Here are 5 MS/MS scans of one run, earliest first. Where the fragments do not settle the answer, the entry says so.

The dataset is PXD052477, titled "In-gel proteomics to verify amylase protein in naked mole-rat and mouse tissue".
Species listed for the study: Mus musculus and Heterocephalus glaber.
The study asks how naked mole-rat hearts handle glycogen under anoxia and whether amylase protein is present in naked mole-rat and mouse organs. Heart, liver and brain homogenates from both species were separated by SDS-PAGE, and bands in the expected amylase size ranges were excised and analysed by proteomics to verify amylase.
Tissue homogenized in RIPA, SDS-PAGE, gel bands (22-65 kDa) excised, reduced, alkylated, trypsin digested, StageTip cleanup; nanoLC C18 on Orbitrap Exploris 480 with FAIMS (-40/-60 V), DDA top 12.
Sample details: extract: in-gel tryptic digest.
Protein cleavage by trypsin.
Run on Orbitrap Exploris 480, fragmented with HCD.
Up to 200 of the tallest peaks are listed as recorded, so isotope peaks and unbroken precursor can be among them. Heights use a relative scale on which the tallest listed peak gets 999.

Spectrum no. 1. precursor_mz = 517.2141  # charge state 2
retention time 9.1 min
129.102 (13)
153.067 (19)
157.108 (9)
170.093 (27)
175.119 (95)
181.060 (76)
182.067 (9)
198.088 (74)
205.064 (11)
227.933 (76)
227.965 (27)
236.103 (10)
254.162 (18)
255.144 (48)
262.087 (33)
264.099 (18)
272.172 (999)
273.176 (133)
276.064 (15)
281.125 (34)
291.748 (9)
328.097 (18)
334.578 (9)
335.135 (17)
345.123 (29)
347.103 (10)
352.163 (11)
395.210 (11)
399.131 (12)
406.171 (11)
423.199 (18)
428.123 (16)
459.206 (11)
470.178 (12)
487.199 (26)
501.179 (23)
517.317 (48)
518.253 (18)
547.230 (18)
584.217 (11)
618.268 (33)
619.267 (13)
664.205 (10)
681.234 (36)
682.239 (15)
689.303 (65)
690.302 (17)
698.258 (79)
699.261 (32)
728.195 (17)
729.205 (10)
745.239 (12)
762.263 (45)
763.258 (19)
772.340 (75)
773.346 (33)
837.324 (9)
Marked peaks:
mz,ion
175.119,y1 +R
272.172,y2 +P
547.230,y4 +C[Carbamidomethyl]D
618.268,y5 +A
689.303,y6 +A
198.088,b2 +NT[Dehydrated]
345.123,b3 +M[Oxidation]
487.199,b5 +AA
762.263,b7 +C[Carbamidomethyl]D
157.108,y1-H2O
254.162,y2-H2O
255.144,y2-NH3
772.340,y7-CH4SO
181.060,b2-NH3
281.125,b3-CH4SO
328.097,b3-NH3
352.163,b4-CH4SO
399.131,b4-NH3
423.199,b5-CH4SO
698.258,b7-CH4SO
170.093,a2
459.206,a5
276.064,C[Carbamidomethyl]D internal
347.103,AC[Carbamidomethyl]D internal
273.176,y2 13C
619.267,y5 13C
690.302,y6 13C
699.261,b7-CH4SO 13C
773.346,y7-CH4SO 13C
Interpretation: NT[Dehydrated]M[Oxidation]AAC[Carbamidomethyl]DPR, 90%

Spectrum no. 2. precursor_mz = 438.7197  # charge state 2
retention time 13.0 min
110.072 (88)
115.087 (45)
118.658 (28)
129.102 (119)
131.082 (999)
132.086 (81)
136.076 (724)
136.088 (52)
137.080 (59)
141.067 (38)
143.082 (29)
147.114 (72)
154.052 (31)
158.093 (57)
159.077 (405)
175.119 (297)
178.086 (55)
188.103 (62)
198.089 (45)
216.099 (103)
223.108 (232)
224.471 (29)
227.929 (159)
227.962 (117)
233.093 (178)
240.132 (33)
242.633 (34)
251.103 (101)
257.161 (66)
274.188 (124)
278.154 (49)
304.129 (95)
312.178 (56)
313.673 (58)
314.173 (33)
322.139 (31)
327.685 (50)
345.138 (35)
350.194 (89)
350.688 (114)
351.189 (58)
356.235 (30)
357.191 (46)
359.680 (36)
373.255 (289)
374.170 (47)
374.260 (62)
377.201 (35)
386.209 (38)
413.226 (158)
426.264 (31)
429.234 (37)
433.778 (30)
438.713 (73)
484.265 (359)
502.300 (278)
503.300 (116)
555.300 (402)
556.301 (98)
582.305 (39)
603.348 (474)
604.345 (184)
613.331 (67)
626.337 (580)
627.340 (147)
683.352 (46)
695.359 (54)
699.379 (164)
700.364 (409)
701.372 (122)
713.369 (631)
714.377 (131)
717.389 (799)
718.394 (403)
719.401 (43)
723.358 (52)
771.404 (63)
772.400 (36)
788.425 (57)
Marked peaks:
mz,ion
175.119,y1 +R
312.178,y2 +H
413.226,y3 +T
484.265,y4 +A
242.633,y4 2+
555.300,y5 +A
278.154,y5 2+
626.337,y6 +A
313.673,y6 2+
713.369,y7 +S
357.191,y7 2+
251.103,b2 +YS
322.139,b3 +A
158.093,y1-NH3
695.359,y7-H2O
233.093,b2-H2O
304.129,b3-H2O
223.108,a2
115.087,AA-CO internal
131.082,SA-CO internal
141.067,SA-H2O internal
143.082,AA internal
159.077,SA internal
110.072,imm H
136.076,imm Y
132.086,SA-CO internal 13C
137.080,imm Y 13C
314.173,y6 2+ 13C
556.301,y5 13C
627.340,y6 13C
714.377,y7 13C
Interpretation: YSAAATHR, 99%

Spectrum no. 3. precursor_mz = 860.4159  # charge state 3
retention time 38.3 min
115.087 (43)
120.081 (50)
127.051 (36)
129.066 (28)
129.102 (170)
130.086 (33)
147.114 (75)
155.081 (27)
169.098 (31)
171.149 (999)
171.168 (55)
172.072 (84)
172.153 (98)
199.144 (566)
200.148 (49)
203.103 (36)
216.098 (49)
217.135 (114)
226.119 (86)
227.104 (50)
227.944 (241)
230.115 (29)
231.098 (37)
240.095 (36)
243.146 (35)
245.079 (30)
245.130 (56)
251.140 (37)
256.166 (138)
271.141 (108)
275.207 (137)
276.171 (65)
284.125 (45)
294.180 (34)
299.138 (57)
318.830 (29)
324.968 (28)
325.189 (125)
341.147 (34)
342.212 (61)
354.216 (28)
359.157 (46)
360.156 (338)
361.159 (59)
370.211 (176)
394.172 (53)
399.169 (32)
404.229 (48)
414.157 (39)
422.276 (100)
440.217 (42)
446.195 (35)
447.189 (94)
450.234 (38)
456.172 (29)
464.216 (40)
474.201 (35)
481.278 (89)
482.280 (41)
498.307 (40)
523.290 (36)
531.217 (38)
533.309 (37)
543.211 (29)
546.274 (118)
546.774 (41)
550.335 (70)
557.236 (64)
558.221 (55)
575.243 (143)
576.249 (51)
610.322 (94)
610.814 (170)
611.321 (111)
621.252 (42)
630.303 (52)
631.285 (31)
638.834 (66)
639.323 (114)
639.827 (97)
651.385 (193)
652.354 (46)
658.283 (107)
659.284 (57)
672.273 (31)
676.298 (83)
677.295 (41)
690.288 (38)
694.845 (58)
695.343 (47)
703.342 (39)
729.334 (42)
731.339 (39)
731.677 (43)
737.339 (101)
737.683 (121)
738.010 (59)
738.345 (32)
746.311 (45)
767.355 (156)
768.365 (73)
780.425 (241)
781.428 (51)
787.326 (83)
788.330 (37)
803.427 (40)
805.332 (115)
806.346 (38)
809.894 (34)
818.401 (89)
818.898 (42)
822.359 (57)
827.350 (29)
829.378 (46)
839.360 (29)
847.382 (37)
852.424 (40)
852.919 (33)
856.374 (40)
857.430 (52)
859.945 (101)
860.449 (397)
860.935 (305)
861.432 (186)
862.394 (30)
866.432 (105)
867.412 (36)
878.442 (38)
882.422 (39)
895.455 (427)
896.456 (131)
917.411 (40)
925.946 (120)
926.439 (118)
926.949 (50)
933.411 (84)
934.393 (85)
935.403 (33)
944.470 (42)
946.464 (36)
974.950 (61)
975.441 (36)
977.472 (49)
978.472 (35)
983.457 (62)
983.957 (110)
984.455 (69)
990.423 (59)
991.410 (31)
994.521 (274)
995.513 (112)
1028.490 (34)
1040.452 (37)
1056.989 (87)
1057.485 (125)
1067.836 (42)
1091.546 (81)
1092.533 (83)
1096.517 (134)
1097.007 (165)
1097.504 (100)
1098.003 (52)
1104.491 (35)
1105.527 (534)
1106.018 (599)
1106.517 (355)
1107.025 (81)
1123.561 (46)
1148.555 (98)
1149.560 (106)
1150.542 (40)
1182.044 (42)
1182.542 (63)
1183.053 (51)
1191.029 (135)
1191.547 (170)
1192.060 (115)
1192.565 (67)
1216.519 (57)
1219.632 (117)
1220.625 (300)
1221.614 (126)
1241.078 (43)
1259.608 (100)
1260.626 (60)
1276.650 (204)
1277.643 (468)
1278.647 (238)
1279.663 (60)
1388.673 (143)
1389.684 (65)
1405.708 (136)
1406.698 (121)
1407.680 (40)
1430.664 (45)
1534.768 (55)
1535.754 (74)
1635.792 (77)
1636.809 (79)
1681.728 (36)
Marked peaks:
mz,ion
147.114,y1 +K
275.207,y2 +K
422.276,y3 +F
550.335,y4 +Q
651.385,y5 +T
780.425,y6 +E
895.455,y7 +D
994.521,y8 +V
1123.561,y9 +Q[Deamidated]
1220.625,y10 +P
610.814,y10 2+
1277.643,y11 +G
639.323,y11 2+
1405.708,y12 +Q
703.342,y12 2+
1635.792,y14 +TE
818.401,y14 2+
882.422,y15 2+ +Q
925.946,y16 2+ +S
983.457,y17 2+ +D
1056.989,y18 2+ +F
1105.527,y19 2+ +P
199.144,b2 +VV
256.166,b3 +G
370.211,b4 +N
129.102,y1-H2O
130.086,y1-NH3
533.309,y4-NH3
878.442,y7-NH3
1388.673,y12-NH3
694.845,y12-NH3 2+
809.894,y14-NH3 2+
974.950,y17-NH3 2+
1096.517,y19-H2O 2+
1182.044,y21-H2O 2+
450.234,b5-NH3
171.149,a2
342.212,a4
155.081,GP internal
172.072,GN internal
203.103,TE-CO internal
216.098,SQ internal
217.135,PF-CO internal
227.104,PQ[Deamidated] internal
230.115,QT internal
231.098,TE internal
245.079,DE internal
245.130,PF internal
271.141,VGN internal
276.171,FK internal
284.125,GPQ[Deamidated] internal
341.147,QTE-H2O internal
359.157,QTE internal
360.156,PFD internal
404.229,QFK internal
447.189,PFDS internal
474.201,NPFD internal
676.298,PFDSQT internal
120.081,imm F
172.153,a2 13C
200.148,b2 13C
361.159,PFD internal 13C
611.321,y10 2+ 13C
639.827,y11 2+ 13C
677.295,PFDSQT internal 13C
695.343,y12-NH3 2+ 13C
781.428,y6 13C
818.898,y14 2+ 13C
896.456,y7 13C
983.957,y17 2+ 13C
984.455,y17 2+ 13C2
1057.485,y18 2+ 13C
1182.542,y21-H2O 2+ 13C
1183.053,y21-H2O 2+ 13C2
1278.647,y11 13C
1389.684,y12-NH3 13C
1636.809,y14 13C
Interpretation: VVGNPFDSQTEQGPQ[Deamidated]VDETQFKK, 98%

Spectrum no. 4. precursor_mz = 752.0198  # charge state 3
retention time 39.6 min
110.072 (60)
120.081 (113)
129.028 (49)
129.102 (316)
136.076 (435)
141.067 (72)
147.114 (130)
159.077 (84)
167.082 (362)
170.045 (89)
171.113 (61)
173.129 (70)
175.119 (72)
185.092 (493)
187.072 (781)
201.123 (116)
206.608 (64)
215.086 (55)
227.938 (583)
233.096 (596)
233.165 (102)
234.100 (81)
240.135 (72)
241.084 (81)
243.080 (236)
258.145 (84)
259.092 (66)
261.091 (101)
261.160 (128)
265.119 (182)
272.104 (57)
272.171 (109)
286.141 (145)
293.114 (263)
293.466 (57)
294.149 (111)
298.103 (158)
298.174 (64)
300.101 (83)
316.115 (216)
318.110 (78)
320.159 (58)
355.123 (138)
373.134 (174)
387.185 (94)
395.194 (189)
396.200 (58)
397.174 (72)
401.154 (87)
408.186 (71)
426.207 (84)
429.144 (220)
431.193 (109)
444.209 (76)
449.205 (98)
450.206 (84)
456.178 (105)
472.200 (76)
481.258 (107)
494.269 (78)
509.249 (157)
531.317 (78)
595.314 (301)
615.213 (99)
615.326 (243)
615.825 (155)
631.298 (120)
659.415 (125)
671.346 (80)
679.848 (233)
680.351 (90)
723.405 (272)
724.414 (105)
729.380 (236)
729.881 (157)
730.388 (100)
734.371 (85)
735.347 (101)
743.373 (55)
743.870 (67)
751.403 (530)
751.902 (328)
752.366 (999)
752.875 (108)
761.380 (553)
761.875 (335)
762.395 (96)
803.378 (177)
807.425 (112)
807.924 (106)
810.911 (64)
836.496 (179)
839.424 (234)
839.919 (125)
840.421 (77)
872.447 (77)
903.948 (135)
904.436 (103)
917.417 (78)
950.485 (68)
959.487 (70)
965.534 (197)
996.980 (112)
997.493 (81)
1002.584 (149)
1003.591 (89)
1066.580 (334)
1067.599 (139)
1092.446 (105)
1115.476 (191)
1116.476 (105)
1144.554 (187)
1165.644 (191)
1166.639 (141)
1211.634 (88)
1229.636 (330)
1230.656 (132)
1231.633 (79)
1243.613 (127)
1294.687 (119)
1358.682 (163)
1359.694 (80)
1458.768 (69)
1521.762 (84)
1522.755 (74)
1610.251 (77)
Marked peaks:
mz,ion
147.114,y1 +K
294.149,y2 +M[Oxidation]
395.194,y3 +T
494.269,y4 +V
595.314,y5 +T
723.405,y6 +K
836.496,y7 +I
965.534,y8 +E
1066.580,y9 +T
1229.636,y10 +Y
615.326,y10 2+
1358.682,y11 +E
679.848,y11 2+
1521.762,y12 +Y
761.380,y12 2+
810.911,y13 2+ +V
839.424,y14 2+ +G
903.948,y15 2+ +E
996.980,y17 2+ +GE
261.091,b2 +EM
318.110,b3 +G
129.102,y1-H2O
531.317,y5-CH4SO
1002.584,y9-CH4SO
1165.644,y10-CH4SO
1211.634,y10-H2O
1294.687,y11-CH4SO
729.380,y12-CH4SO 2+
807.425,y14-CH4SO 2+
243.080,b2-H2O
300.101,b3-H2O
429.144,b4-H2O
615.213,b6-H2O
233.096,a2
286.141,EGV internal
298.103,GEE-H2O internal
316.115,GEE internal
320.159,GVY internal
373.134,GEEG internal
449.205,EGVY internal
456.178,YEY internal
136.076,imm Y
234.100,a2 13C
396.200,y3 13C
615.825,y10 2+ 13C
680.351,y11 2+ 13C
724.414,y6 13C
729.881,y12-CH4SO 2+ 13C
730.388,y12-CH4SO 2+ 13C2
761.875,y12 2+ 13C
807.924,y14-CH4SO 2+ 13C
839.919,y14 2+ 13C
840.421,y14 2+ 13C2
1003.591,y9-CH4SO 13C
1166.639,y10-CH4SO 13C
1359.694,y11 13C
1522.755,y12 13C
Interpretation: EMGEEGVYEYTEIKTVTM[Oxidation]K picked at isotope +1, 99%

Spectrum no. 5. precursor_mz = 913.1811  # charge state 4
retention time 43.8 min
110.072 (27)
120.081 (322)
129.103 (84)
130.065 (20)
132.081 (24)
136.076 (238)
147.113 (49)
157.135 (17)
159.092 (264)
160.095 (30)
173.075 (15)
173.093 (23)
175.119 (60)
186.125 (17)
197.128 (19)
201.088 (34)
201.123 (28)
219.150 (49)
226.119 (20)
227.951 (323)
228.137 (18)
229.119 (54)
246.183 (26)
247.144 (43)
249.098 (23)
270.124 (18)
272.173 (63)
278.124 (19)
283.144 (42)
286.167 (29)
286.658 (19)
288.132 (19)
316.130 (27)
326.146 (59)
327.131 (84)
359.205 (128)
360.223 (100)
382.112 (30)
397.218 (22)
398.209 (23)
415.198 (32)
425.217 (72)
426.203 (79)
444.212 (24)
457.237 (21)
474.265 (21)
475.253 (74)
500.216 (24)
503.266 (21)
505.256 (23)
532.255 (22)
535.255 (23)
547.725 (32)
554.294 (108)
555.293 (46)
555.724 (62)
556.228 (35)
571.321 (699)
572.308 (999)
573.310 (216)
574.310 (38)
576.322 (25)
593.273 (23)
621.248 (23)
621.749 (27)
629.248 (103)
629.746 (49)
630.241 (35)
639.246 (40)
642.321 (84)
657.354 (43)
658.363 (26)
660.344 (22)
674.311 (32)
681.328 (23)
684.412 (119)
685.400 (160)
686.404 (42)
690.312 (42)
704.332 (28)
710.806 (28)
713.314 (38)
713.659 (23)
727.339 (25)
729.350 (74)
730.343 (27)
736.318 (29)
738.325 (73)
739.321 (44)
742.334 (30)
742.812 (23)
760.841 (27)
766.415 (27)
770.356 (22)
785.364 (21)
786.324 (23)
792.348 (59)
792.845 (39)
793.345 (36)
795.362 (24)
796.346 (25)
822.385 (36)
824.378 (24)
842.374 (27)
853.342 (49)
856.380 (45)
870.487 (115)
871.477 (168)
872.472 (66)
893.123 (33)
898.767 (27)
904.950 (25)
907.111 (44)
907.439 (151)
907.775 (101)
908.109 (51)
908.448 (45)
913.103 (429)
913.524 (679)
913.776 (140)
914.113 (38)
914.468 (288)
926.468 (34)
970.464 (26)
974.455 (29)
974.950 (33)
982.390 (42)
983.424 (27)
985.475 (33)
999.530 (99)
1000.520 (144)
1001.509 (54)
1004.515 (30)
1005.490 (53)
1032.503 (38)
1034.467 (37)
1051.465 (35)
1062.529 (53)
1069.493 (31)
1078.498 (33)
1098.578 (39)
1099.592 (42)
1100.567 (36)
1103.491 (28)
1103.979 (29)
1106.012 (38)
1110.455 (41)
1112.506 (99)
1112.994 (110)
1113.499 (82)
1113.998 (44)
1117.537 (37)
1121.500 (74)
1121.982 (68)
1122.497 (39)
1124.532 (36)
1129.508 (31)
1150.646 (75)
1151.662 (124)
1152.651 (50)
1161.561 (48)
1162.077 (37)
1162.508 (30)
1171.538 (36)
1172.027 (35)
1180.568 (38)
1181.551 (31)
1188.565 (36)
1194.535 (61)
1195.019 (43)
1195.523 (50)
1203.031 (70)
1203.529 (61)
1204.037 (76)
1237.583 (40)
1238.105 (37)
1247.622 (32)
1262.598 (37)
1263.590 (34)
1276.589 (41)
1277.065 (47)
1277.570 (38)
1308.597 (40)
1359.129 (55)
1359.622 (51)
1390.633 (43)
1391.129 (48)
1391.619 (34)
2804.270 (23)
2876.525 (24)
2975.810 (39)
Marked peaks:
mz,ion
147.113,y1 +K
246.183,y2 +V
360.223,y3 +N
474.265,y4 +N
571.321,y5 +P
286.167,y5 2+
684.412,y6 +I
870.487,y7 +W
999.530,y8 +E
1098.578,y9 +V
1004.515,y25 3+
382.112,b3 +M[Dioxidation]SM
639.246,b5 +KE
738.325,b6 +V
853.342,b7 +D
982.390,b8 +E
1110.455,b9 +Q
555.724,b9 2+
629.248,b10 2+ +M[Oxidation]
742.812,b12 2+ +LN
792.348,b13 2+ +V
856.380,b14 2+ +Q
1034.467,b17 2+ +NKN
1121.500,b19 2+ +SS
1203.031,b20 2+ +Y
1276.589,b21 2+ +F
1390.633,b23 2+ +VE
129.103,y1-H2O
457.237,y4-NH3
554.294,y5-NH3
621.248,b5-H2O
1112.506,b19-H2O 2+
1112.994,b19-NH3 2+
1194.535,b20-NH3 2+
326.146,PNN internal
415.198,VEW internal
425.217,PNNV internal
120.081,imm F
136.076,imm Y
159.092,imm W
160.095,imm W 13C
555.293,y5-NH3 13C
556.228,b9 2+ 13C
629.746,b10 2+ 13C
630.241,b10 2+ 13C2
739.321,b6 13C
792.845,b13 2+ 13C
793.345,b13 2+ 13C2
1113.499,b19-NH3 2+ 13C
1113.998,b19-NH3 2+ 13C2
1203.529,b20 2+ 13C
1204.037,b20 2+ 13C2
1391.129,b23 2+ 13C
1391.619,b23 2+ 13C2
Interpretation: M[Dioxidation]SMKEVDEQM[Oxidation]LNVQNKNSSYFVEWIPNNVK, 55%; else MSM[Dioxidation]KEVDEQM[Oxidation]LNVQNKNSSYFVEWIPNNVK, 35%
The peaks do not settle the modification site.